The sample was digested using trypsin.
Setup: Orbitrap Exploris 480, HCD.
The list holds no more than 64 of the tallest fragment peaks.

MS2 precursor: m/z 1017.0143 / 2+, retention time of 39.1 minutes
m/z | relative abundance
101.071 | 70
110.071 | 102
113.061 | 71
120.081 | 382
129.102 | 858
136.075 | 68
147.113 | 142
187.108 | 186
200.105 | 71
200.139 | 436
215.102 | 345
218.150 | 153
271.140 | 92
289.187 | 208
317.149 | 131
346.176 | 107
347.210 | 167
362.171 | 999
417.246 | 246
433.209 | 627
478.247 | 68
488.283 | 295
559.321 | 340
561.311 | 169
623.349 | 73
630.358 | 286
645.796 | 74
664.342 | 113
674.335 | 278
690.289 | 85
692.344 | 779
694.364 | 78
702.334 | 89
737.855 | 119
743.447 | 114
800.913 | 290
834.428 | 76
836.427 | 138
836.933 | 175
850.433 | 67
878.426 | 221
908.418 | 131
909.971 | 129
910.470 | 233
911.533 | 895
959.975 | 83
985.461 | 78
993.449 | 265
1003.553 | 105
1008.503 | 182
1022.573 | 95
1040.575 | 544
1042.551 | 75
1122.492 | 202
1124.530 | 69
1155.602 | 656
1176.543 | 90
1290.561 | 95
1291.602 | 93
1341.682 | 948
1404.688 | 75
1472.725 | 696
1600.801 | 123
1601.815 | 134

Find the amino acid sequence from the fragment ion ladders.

The precursor at m/z 1017.0143, charge 2+, has a neutral mass of 2032.014 Da.

With water plus a proton (19.018) as the starting point, the y ladder from the C-terminus reads:
y1 147.113: +128.095 = K
y2 218.150: +71.037 = A
y3 289.187: +71.037 = A
y4 417.246: +128.059 = Q
y5 488.283: +71.037 = A
y6 559.321: +71.038 = A
y7 630.358: +71.037 = A
y8 743.447: +113.089 = L/I
y10 911.533: +168.086 = perhaps A + P (order unknown)
y11 1040.575: +129.042 = E
y12 1155.602: +115.027 = D
y13 1341.682: +186.080 = W
y14 1472.725: +131.043 = M
y15 1600.801: +128.076 = K
Last y ion to whole peptide (MH+): 432.22 = a gap, left open

b ions in order from the N-terminus, measured from a proton (1.007):
b2 215.102: +214.095 = perhaps D + V (order unknown)
b3 362.171: +147.069 = F
b4 433.209: +71.038 = A
b6 692.344: +259.135 = perhaps K + M (order unknown)
b7 878.426: +186.082 = W
b8 993.449: +115.023 = D
b9 1122.492: +129.043 = E

From these steps alone: (214.095 Da)FAKMWDE(168.086 Da)LAAAQAAK. L is written for L/I.

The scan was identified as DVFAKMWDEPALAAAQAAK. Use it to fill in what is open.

- DV: calculated 214.095, observed 214.095
- PA: calculated 168.090, observed 168.086
The whole peptide comes to 2032.009 Da, against 2032.014 measured.

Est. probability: 0.99
Fragment ions: 362.171 [b3]; 1341.682 [y13]; 911.533 [y10]; 129.102 [y1-H2O]; 692.344 [b6]; 1472.725 [y14]; 1155.602 [y12]; 433.209 [b4]; 1040.575 [y11]; 200.139 [y2-H2O]; 120.081 [F immonium]; 215.102 [b2]; 559.321 [y6]; 488.283 [y5]; 800.913 [y15++]; 630.358 [y7]; 674.335 [b6-H2O]; 993.449 [b8]; 417.246 [y4]; 910.470 [y17++ isotope]; 878.426 [b7]; 289.187 [y3]; 1122.492 [b9]; 187.108 [a2]; 1008.503 [p-NH3++]; 836.933 [y16++ isotope]; 347.210 [int FAK]; 218.150 [y2]; 147.113 [y1]; 836.427 [y16++]; 1601.815 [y15 isotope]; 909.971 [y17++]; 1600.801 [y15]; 737.855 [b13++]; 743.447 [y8]; 1022.573 [y11-H2O]; 271.140 [int AAQ]; 702.334 [b12++]; 645.796 [b11++]; 200.105 [int AQ]; 101.071 [Q immonium]; 478.247 [int FAKM]; 850.433 [a7]